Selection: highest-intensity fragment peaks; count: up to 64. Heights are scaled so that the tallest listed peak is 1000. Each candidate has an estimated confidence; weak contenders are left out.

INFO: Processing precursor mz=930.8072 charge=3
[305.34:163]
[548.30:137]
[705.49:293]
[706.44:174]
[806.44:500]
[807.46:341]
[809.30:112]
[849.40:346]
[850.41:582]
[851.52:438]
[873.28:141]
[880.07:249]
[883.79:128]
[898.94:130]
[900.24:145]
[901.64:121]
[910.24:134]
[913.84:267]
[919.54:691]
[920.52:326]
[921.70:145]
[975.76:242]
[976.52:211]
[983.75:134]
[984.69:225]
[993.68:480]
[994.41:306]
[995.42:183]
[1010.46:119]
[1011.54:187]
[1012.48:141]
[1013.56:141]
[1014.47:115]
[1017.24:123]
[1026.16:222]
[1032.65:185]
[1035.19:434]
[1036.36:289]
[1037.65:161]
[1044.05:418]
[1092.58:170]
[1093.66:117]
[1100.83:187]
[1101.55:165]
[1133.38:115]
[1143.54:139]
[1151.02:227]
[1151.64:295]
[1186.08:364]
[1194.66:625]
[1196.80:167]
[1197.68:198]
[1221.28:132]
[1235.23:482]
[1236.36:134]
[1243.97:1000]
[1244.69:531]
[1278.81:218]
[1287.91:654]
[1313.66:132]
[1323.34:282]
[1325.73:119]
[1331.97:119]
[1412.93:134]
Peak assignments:
  705.49 y7
  806.44 y8
  919.54 y9
  1032.65 y10
  1035.19 y19 2+
  1331.97 y24 2+
  850.41 b7
  880.07 b15 2+
  1151.02 b20 2+
  1243.97 b22 2+
  1026.16 y19-H2O 2+
  1313.66 b24-H2O 2+
  305.34 y3 or b5 2+
  920.52 y9 13C
Matches:
- KTYTDIQSTNNLSEYLLTDVSVSAK - 90%
Modifications: none
Formula: C121H196N30O45
Calculated monoisotopic mass: 2789.3971 Da
Precursor error: +1.0 ppm
Matched intensity: 31%
Observed mass: 2789.400 Da

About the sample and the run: Species listed for the study: Bathymodiolus thermophilus and Bathymodiolus azoricus. Sample conditions: material: gill tissue. The peptides result from digestion with trypsin. Fragment masses are of low resolution, good to about 0.5 m/z.